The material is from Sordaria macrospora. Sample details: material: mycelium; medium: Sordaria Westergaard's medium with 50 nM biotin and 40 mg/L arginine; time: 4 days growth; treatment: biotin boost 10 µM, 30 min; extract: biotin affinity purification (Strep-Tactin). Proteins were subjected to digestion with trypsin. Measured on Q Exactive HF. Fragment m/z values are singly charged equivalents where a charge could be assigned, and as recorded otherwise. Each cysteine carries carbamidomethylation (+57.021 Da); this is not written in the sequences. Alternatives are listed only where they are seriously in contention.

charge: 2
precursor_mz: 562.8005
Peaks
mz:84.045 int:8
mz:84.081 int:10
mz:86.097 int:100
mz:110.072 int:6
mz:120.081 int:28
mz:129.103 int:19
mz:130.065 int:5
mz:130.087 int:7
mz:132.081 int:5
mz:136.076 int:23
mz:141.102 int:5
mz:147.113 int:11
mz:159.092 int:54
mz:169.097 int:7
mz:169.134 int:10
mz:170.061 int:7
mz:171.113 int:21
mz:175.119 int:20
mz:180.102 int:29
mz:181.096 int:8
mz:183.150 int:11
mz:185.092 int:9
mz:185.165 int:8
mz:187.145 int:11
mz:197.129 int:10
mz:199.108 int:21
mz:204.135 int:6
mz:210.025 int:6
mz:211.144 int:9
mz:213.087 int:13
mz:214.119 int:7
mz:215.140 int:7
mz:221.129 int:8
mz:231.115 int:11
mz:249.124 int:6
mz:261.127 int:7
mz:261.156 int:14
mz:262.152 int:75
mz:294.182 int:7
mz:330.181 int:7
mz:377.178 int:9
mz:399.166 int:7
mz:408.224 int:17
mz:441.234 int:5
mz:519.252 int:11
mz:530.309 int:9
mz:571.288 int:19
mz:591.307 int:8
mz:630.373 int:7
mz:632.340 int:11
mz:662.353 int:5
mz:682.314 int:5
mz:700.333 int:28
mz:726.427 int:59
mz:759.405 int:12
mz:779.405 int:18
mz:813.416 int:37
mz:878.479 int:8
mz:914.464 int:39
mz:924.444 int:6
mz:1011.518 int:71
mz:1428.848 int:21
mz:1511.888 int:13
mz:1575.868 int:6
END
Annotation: E-H2O immonium at 84.045 | K-NH3 immonium at 84.081 | L/I immonium at 86.097 | F immonium at 120.081 | y1-H2O at 129.103 | y1-NH3 at 130.087 | Y immonium at 136.076 | y1 at 147.113 | int. PT-CO at 171.113 | int. PT-H2O at 181.096 | a2 at 183.150 | int. TI-CO at 187.145 | int. TI-H2O at 197.129 | int. PT at 199.108 | y2 at 204.135 | b2 at 211.144 | int. TI at 215.140 | y3 at 261.156 | b3-H2O at 294.182 | y4 at 408.224 | int. PTIE at 441.234 | y5 at 571.288 | y6 at 700.333 | y7 at 813.416 | y8 at 914.464 | y9 at 1011.518
Candidate: IPTIEYFGGK
Reliability: 0.99
Chemical formula: C54H81N11O15; Theoretical neutral mass: 1123.5914 Da; Cleavages seen: 9 of 9; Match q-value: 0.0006; Protein: Fatty acid synthase subunit beta (SMACR_00840, A0A8S8ZKQ6); Protein positions: 1111-1120; Measured neutral mass: 1123.586 Da; Stretches of unproven order: none